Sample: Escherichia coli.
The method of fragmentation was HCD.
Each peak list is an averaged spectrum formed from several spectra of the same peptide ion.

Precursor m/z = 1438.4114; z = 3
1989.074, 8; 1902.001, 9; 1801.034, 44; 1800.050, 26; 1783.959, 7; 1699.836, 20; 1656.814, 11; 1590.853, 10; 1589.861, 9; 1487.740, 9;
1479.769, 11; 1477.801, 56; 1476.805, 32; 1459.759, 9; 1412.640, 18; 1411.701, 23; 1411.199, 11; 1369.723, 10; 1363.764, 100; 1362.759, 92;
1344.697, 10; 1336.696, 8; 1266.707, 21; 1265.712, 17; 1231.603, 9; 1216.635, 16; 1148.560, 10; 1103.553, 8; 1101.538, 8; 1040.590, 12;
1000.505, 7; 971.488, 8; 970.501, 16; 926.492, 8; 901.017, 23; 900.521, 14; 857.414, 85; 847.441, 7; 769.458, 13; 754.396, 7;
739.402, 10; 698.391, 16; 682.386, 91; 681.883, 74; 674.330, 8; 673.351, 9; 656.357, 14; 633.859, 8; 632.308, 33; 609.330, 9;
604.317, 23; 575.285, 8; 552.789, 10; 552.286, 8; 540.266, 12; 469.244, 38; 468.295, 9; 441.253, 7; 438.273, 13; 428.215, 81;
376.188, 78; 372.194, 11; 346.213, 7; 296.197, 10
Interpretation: LTVEDLTGGNFTITNGGVFGSLMSTPIIN[Deamidated]PPQSAILGMHAIK
Confidence in the match: fair
Lower-ranked matches: LTVEDLTGGNFTITN[Deamidated]GGVFGSLMSTPIINPPQSAILGMHAIK (speculative)
Taxon: Escherichia coli
Peak identities for the first candidate: 1363.76 [y(13)+i] | 1362.76 [y(13)] | 682.39 [y(13)^2+i] | 681.88 [y(13)^2] | 1477.80 [y(14)] | 1801.03 [y(17)] | 1476.81 [y(29)^2] | 901.02 [y(17)^2] | 1266.71 [y(12)+i] | 1265.71 [y(12)] | 656.36 [y(6)] | 769.46 [y(7)] | 540.27 [b(5)-H2O] | 1040.59 [y(10)] | 739.40 [y(14)^2] | 1590.85 [y(15)] | 296.20 [b(3)-H2O] | 1344.70 [b(13)-NH3] | 468.30 [y(4)] | 673.35 [y(13)-NH3^2] | 1459.76 [y(14)-H2O] | 1231.60 [b(12)-NH3] | 1902.00 [y(18)] | 1989.07 [y(19)] | 1783.96 [y(17)-NH3] | 754.40 [b(7)-H2O] | 1000.51 [b(10)]